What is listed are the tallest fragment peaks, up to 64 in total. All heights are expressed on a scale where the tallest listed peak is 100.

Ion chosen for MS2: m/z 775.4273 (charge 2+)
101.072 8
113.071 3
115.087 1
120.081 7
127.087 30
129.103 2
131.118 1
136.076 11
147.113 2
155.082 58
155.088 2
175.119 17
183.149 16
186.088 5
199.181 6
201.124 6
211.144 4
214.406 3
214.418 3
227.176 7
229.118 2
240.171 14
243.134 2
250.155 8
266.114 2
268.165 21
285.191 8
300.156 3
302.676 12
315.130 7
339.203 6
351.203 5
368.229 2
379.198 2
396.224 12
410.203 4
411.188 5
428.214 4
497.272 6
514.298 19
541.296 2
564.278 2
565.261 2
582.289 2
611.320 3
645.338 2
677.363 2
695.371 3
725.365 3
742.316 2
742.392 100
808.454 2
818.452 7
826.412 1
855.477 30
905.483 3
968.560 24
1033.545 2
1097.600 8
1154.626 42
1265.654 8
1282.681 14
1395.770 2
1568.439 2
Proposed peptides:
1. GPIQGELLPMPLER (99%)
Precursor mass error: +4.3 ppm | Share of listed intensity explained: 83% | Backbone bonds with an ion: 10 of 13
Ions assigned:
101.072	imm Q
127.087	a2
155.082	b2
175.119	y1
183.149	int(PI-CO)
186.088	int(QG)
199.181	int(LL-CO)
211.144	int(PI)
227.176	int(LL)
240.171	a3
243.134	int(EL)
250.155	b3-H2O
268.165	b3
300.156	int(GEL)
315.130	int(QGE)
339.203	int(PIQ)
368.229	a4
379.198	b4-NH3
396.224	b4
428.214	int(IQGE)
497.272	y4-NH3
514.298	y4
564.278	b6-H2O
565.261	b6-NH3
582.289	b6
645.338	y5
677.363	b7-H2O
695.371	b7
725.365	y6-NH3
742.392	y6
808.454	b8
855.477	y7
968.560	y8
1097.600	y9
1154.626	y10
1265.654	y11-NH3
1282.681	y11
1395.770	y12

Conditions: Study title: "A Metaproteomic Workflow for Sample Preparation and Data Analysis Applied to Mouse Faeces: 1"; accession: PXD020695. The sample: organism: mouse gut metagenome; material: faeces. Digestion of the proteins employed trypsin. Peptides were fragmented with HCD and the spectra were recorded on Q Exactive HF.